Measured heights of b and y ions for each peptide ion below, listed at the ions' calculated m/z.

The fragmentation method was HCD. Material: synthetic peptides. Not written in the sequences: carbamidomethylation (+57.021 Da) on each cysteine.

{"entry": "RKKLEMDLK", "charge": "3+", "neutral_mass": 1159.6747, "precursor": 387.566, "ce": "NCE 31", "mz": [147.113, 207.153, 260.197, 263.695, 285.203, 328.216, 375.224, 393.736, 413.298, 451.250, 506.264, 507.792, 526.382, 635.307, 655.425, 748.391, 786.465, 901.492], "intensity": [52, 7, 81, 15, 10, 12, 8, 18, 17, 100, 13, 12, 8, 15, 11, 5, 4, 9], "label": ["y1", "b3^2", "y2", "b4^2", "b2", "b5^2", "y3", "b6^2", "b3", "b7^2", "y4", "b8^2", "b4", "y5", "b5", "y6", "b6", "b7"]}

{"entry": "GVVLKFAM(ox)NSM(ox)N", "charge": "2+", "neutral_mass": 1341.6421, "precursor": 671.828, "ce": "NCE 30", "mz": [133.061, 157.097, 256.166, 280.096, 367.128, 369.250, 481.171, 532.284, 628.207, 644.413, 715.450, 846.312, 862.486, 974.407, 976.528, 1063.560, 1087.491], "intensity": [17, 47, 100, 52, 15, 29, 14, 27, 10, 18, 22, 8, 23, 31, 13, 10, 20], "label": ["y1", "b2", "b3", "y2", "y3", "b4", "y4", "b10^2", "y5", "b6", "b7", "y7", "b8", "y8", "b9", "b10", "y9"]}

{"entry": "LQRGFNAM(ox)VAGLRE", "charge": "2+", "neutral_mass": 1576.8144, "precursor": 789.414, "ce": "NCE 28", "mz": [148.060, 242.150, 304.162, 398.251, 467.732, 474.267, 517.266, 545.304, 581.295, 644.373, 668.843, 715.888, 716.384, 732.872, 862.445, 934.456, 976.488, 1033.525, 1104.562, 1161.583, 1180.578, 1274.667], "intensity": [10, 34, 12, 73, 14, 27, 12, 31, 15, 20, 19, 100, 58, 7, 14, 12, 12, 24, 23, 12, 34, 11], "label": ["y1", "b2", "y2", "b3", "b8^2", "y4", "b9^2", "y5", "b11^2", "y6", "y12^2", "b13^2", "b6", "y13^2", "y8", "b8", "y9", "b9", "b10", "b11", "y11", "b12"]}

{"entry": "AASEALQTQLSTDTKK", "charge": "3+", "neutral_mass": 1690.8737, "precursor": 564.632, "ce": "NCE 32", "mz": [143.081, 147.113, 230.114, 275.208, 359.156, 376.255, 430.193, 491.282, 511.280, 543.277, 575.309, 592.330, 631.851, 667.370, 671.336, 679.362, 731.891, 775.407, 792.446, 810.926, 920.505, 1021.552, 1149.611, 1262.695, 1333.732], "intensity": [68, 12, 24, 7, 9, 28, 2, 8, 13, 3, 21, 23, 28, 61, 2, 89, 17, 71, 72, 13, 26, 100, 44, 9, 7], "label": ["b2", "y1", "b3", "y2", "b4", "y3", "b5", "y4", "y9^2", "b6", "y10^2", "y5", "y11^2", "y12^2", "b7", "y6", "y13^2", "y14^2", "y7", "y15^2", "y8", "y9", "y10", "y11", "y12"]}

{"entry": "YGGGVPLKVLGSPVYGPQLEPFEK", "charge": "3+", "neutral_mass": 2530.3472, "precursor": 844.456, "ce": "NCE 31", "mz": [147.113, 221.092, 276.155, 278.114, 335.135, 423.224, 434.203, 494.261, 520.277, 522.772, 531.256, 604.303, 613.351, 644.340, 649.319, 702.364, 762.403, 772.435, 871.504, 890.462, 984.588, 987.515, 1041.609, 1044.536, 1049.583, 1128.641, 1207.599, 1306.668, 1324.762, 1403.721, 1487.826, 1544.847, 1547.774, 1660.858], "intensity": [7, 8, 10, 6, 15, 4, 22, 35, 100, 4, 2, 5, 2, 4, 16, 7, 23, 2, 8, 9, 8, 32, 5, 46, 4, 18, 33, 5, 7, 10, 4, 3, 4, 2], "label": ["y1", "b2", "y2", "b3", "b4", "y3", "b5", "y8^2", "y4", "y9^2", "b6", "y10^2", "b13^2", "b7", "y5", "y12^2", "y6", "b8", "b9", "y7", "b10", "y8", "b11", "y9", "y19^2", "b12", "y10", "y11", "b14", "y12", "b15", "b16", "y14", "y15"]}

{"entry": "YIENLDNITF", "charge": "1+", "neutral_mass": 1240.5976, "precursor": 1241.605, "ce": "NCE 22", "mz": [406.197, 520.240, 633.324, 722.372, 748.351, 836.415, 862.394, 965.457, 975.478, 1076.526], "intensity": [2, 7, 16, 3, 18, 6, 24, 5, 100, 25], "label": ["b3", "b4", "b5", "y6", "b6", "y7", "b7", "y8", "b8", "b9"]}

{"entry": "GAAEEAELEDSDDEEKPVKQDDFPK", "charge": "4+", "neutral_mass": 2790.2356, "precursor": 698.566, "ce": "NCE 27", "mz": [129.066, 147.113, 200.103, 244.166, 329.146, 375.177, 391.234, 401.224, 439.224, 458.188, 506.261, 525.595, 529.225, 537.285, 563.937, 592.948, 601.332, 621.288, 631.290, 658.268, 665.854, 674.304, 711.999, 730.375, 749.346, 755.013, 771.352, 778.692, 787.888, 821.706, 845.402, 864.721, 877.441, 882.384, 888.400, 888.918, 900.395, 946.431, 1010.953, 1067.495, 1073.563, 1132.016, 1167.535, 1201.658, 1232.056, 1459.743], "intensity": [76, 5, 67, 26, 33, 3, 31, 1, 1, 17, 17, 4, 13, 14, 4, 12, 17, 4, 30, 15, 8, 39, 71, 13, 63, 30, 9, 60, 26, 51, 23, 29, 6, 6, 39, 32, 2, 100, 88, 58, 13, 19, 16, 2, 6, 1], "label": ["b2", "y1", "b3", "y2", "b4", "y6^2", "y3", "y10^3", "y7^2", "b5", "y4", "y13^3", "b6", "y9^2", "y14^3", "y15^3", "y10^2", "y5", "y16^3", "b7", "y11^2", "y17^3", "y18^3", "y12^2", "y6", "y19^3", "b8", "y20^3", "y13^2", "y21^3", "y14^2", "y22^3", "y7", "b24^3", "y23^3", "y15^2", "b9", "y16^2", "y17^2", "y18^2", "y9", "y19^2", "y20^2", "y10", "y21^2", "y12"]}

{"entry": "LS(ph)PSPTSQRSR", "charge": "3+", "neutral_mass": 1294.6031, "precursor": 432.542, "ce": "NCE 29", "mz": [175.119, 262.151, 281.090, 317.175, 367.699, 416.225, 459.741, 508.268, 591.767, 633.343, 734.390, 831.443, 918.475], "intensity": [5, 2, 12, 2, 4, 61, 69, 100, 1, 1, 1, 5, 3], "label": ["y1", "y2", "b2", "y5^2", "y6^2", "y7^2", "y8^2", "y9^2", "y10^2", "y5", "y6", "y7", "y8"]}

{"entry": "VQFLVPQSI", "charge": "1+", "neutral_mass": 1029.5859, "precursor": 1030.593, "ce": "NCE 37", "mz": [132.102, 219.134, 228.134, 347.193, 375.203, 444.245, 488.287, 543.314], "intensity": [4, 2, 100, 6, 75, 24, 7, 2], "label": ["y1", "y2", "b2", "y3", "b3", "y4", "b4", "y5"]}

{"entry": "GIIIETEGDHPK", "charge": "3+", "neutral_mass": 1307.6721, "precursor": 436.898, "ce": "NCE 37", "mz": [147.113, 171.113, 244.166, 284.197, 381.224, 496.251, 553.273, 682.315, 783.363, 912.406, 1025.490], "intensity": [23, 32, 100, 11, 45, 6, 52, 22, 61, 49, 8], "label": ["y1", "b2", "y2", "b3", "y3", "y4", "y5", "y6", "y7", "y8", "y9"]}

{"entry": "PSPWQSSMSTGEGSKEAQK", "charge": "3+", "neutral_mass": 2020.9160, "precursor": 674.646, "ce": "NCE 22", "mz": [185.092, 713.828, 777.857, 870.896, 901.387, 919.423, 962.939], "intensity": [36, 18, 18, 9, 9, 100, 9], "label": ["b2", "y14^2", "y15^2", "y16^2", "b8", "y17^2", "y18^2"]}

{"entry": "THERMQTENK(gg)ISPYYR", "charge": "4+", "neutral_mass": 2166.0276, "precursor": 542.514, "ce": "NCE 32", "mz": [175.119, 239.114, 299.653, 338.182, 343.169, 368.156, 392.182, 442.706, 457.214, 501.246, 504.920, 507.227, 523.919, 524.258, 564.249, 598.298, 685.330, 783.357, 785.376, 798.414, 884.404, 1013.447], "intensity": [7, 16, 15, 5, 4, 2, 5, 3, 7, 11, 3, 9, 2, 5, 20, 77, 100, 5, 2, 12, 2, 5], "label": ["y1", "b2", "y4^2", "y2", "y5^2", "b3", "b6^2", "b7^2", "b10^3", "y3", "y11^3", "b8^2", "b12^3", "b4", "b9^2", "y4", "y5", "b6", "b12^2", "y6", "b7", "b8"]}

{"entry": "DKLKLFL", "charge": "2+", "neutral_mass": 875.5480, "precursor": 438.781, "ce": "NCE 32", "mz": [132.102, 244.129, 279.170, 299.700, 357.213, 373.234, 381.268, 392.254, 485.308, 520.349, 598.392, 633.433, 745.461], "intensity": [100, 54, 81, 7, 51, 20, 31, 15, 28, 63, 38, 85, 24], "label": ["y1", "b2", "y2", "b5^2", "b3", "b6^2", "y6^2", "y3", "b4", "y4", "b5", "y5", "b6"]}